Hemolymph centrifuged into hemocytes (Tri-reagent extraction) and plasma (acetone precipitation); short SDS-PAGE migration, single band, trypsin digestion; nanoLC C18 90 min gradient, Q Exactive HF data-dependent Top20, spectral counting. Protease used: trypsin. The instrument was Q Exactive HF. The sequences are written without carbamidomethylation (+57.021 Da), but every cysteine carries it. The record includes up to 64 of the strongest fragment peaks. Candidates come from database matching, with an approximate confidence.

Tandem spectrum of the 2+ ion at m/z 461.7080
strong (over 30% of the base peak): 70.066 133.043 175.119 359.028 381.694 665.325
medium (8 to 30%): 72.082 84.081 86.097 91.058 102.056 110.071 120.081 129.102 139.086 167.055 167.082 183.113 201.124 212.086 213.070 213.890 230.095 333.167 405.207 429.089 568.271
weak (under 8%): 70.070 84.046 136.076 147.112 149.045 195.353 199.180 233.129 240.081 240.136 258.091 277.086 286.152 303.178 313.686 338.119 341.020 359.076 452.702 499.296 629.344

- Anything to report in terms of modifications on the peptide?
  Negative.

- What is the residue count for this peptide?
  A total of 7 residues.

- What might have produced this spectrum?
  CPPYTER (95%)

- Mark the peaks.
  70.066 → imm(P)
84.046 → imm(E-H2O)
102.056 → imm(E)
133.043 → a1
136.076 → imm(Y)
175.119 → y1
230.095 → a2
240.081 → b2-H2O
258.091 → b2
286.152 → y2-H2O
333.167 → y5^2+
381.694 → y6^2+
405.207 → y3
452.702 → parent-H2O^2+
568.271 → y4
665.325 → y5

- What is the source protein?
  Uncharacterized protein (DPMN_066041, A0A9D4BUP2), residues 216 to 222.

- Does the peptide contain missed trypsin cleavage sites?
  Zero missed sites.